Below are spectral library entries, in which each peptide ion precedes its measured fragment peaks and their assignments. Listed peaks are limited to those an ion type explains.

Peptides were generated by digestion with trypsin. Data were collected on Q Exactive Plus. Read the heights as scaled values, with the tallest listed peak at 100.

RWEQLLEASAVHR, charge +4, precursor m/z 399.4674
101.07	13	imm(Q)
102.06	15	imm(E)
110.07	14	imm(H)
112.09	8	imm(R-NH3)
131.08	9	internal AS-CO
157.11	7	y1-H2O
159.08	8	internal AS
173.09	18	internal EA-CO
175.12	42	y1
183.08	10	internal EA-H2O
199.18	16	internal LL-CO
201.09	6	internal EA
206.13	7	y3++
215.14	40	internal LE-CO
227.18	5	internal LL
241.65	10	y4++
243.13	30	internal LE
285.16	20	y5++
295.15	9	y2-NH3
300.65	5	b4++
312.18	47	y2
320.68	17	y6++
343.19	20	b2
376.20	43	y7-H2O++
385.20	8	y7++
411.25	39	y3
441.74	10	y8++
444.24	12	a3
454.22	5	b3-H2O
472.23	56	b3
482.28	33	y4
569.32	62	y5
572.29	19	a4
583.27	6	b4-NH3
600.29	100	b4
640.35	69	y6
685.38	30	a5
696.35	10	b5-NH3
713.37	39	b5
751.39	6	y7-H2O
769.40	34	y7
ID confidence: 99%

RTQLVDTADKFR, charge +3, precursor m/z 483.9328
101.07	11	imm(Q)
120.08	12	imm(F)
145.10	9	internal TA-CO
173.09	7	internal TA
175.12	29	y1
185.17	18	internal LV-CO
199.07	6	internal DT-H2O
213.16	7	internal LV
215.10	8	internal VD
217.08	7	internal DT
217.13	7	y3-NH3++
258.16	7	b2
283.16	10	y4++
318.68	16	y5++
322.19	19	y2
358.22	10	a3
360.20	7	y6-H2O++
369.20	33	y6++
386.22	78	b3
426.71	12	y7++
450.28	43	y3
471.30	34	a4
477.93	14	p-H2O+++
482.27	8	b4-NH3
499.30	100	b4
565.31	58	y4
570.37	9	a5
598.37	23	b5
636.35	39	y5
713.40	67	b6
737.40	38	y6
814.45	10	b7
852.42	67	y7
951.49	9	y8
ID confidence: 99%

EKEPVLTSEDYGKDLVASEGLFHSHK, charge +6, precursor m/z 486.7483
102.06	39	a1
110.07	40	imm(H)
120.08	40	imm(F)
129.10	98	y1-H2O
130.09	24	y1-NH3
136.08	39	imm(Y)
147.11	34	y1
159.08	18	internal AS
161.09	26	internal TS-CO
169.13	22	internal PV-CO
171.08	27	internal TS-H2O
186.12	15	internal GK
189.09	74	internal TS
197.13	18	internal PV
199.07	17	internal SE-H2O
217.08	48	internal SE
225.10	28	internal HS
240.13	65	b2-H2O
258.15	31	b2
266.16	18	y2-H2O
274.10	31	internal SEG
284.17	27	y2
332.11	16	internal SED
369.18	52	b3-H2O
371.20	38	y3
387.19	50	b3
404.22	17	y7-H2O++
413.22	60	y7++
464.21	16	internal DYGK
466.23	26	b4-H2O
468.74	31	y8-H2O++
477.74	25	y8++
484.24	17	b4
490.25	17	y4-H2O
508.26	44	y4
512.26	17	y9-H2O++
521.26	100	y9++
547.77	37	y10-H2O++
556.78	85	y10++
565.30	58	b5-H2O
583.31	41	b5
655.33	60	y5
696.40	16	b6
787.37	26	b14-H2O++
796.38	40	b14++
825.44	52	y7
ID confidence: 99%

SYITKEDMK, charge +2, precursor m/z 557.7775
101.11	2	imm(K)
104.05	4	imm(M)
129.10	30	y1-H2O
130.09	11	y1-NH3
136.08	15	imm(Y)
147.11	21	y1
187.14	2	internal IT-CO
215.14	5	internal IT
223.11	100	a2
230.15	9	internal TK
245.08	1	internal ED
251.10	39	b2
260.14	4	y2-H2O
278.15	40	y2
343.23	6	internal ITK
359.19	1	internal TKE
364.19	5	b3
373.17	6	internal KED
376.19	2	y6++
393.18	7	y3
432.73	10	y7++
465.23	5	b4
472.28	2	internal ITKE
474.22	11	internal TKED
504.21	4	y4-H2O
514.26	5	y8++
522.22	11	y4
548.77	2	p-H2O++
632.30	2	y5-H2O
650.32	14	y5
704.36	1	b6-H2O
722.37	3	b6
733.36	5	y6-H2O
751.37	51	y6
837.40	18	b7
846.44	4	y7-H2O
864.45	41	y7
ID confidence: 99%